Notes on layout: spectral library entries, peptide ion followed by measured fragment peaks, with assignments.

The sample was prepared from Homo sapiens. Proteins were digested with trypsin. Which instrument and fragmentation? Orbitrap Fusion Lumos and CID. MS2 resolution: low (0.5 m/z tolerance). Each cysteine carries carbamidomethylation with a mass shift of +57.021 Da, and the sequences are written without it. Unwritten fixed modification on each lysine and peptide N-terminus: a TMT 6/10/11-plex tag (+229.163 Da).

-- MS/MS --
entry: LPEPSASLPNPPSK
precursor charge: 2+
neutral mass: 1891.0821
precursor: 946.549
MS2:
315.3:643 a1,343.3:2233 b1,376.3:396 y1,541.4:388 a3,560.4:710 y3
569.4:2598 b3,639.5:819 y4-H2O,657.5:10000 y4,658.4:352 y4 isotope,662.4:858 y11++
664.4:477,682.4:569,753.5:372,766.6:363 y13-H2O++,771.5:452 y5
775.5:2041 y13++,824.5:861 b6,867.8:583,868.7:9619 y6,893.5:928 b7-H2O
911.6:1643 b7,913.6:342,914.6:390,928.6:531,981.8:858 y7
996.7:722 a8,1006.7:1086 b8-H2O,1024.7:4458 b8,1068.7:968 y8,1139.7:443 y9
1235.8:5854 b10,1236.8:1044 b10 isotope,1323.8:3831 y11,1324.7:433 y11 isotope,1550.0:6914 y13
1663.0:475,1734.0:591,1735.1:619,1737.0:433,1738.1:469
Estimated confidence: secure, 99%